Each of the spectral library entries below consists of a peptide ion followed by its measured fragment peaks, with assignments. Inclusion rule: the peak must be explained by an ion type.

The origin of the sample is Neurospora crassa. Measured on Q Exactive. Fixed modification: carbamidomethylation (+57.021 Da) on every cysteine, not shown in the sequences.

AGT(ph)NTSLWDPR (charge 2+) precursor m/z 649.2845
mz:101.071; rel:0.04; assignment:a2
mz:112.087; rel:0.03; assignment:immonium R-NH3
mz:129.066; rel:0.03; assignment:b2
mz:157.109; rel:0.02; assignment:y1-H2O
mz:158.092; rel:0.03; assignment:y1-NH3
mz:173.129; rel:0.03; assignment:internal SL-CO
mz:175.119; rel:0.20; assignment:y1
mz:183.113; rel:0.01; assignment:internal SL-H2O
mz:198.088; rel:0.04; assignment:internal NT-H2O
mz:201.124; rel:0.03; assignment:internal SL
mz:212.103; rel:0.05; assignment:b3-H3PO4
mz:216.098; rel:0.02; assignment:internal NT
mz:254.162; rel:0.03; assignment:y2-H2O
mz:255.146; rel:0.06; assignment:y2-NH3
mz:272.172; rel:1.00; assignment:y2
mz:573.284; rel:0.02; assignment:y4
mz:773.395; rel:0.04; assignment:y6
mz:874.440; rel:0.02; assignment:y7
Estimated probability: 0.95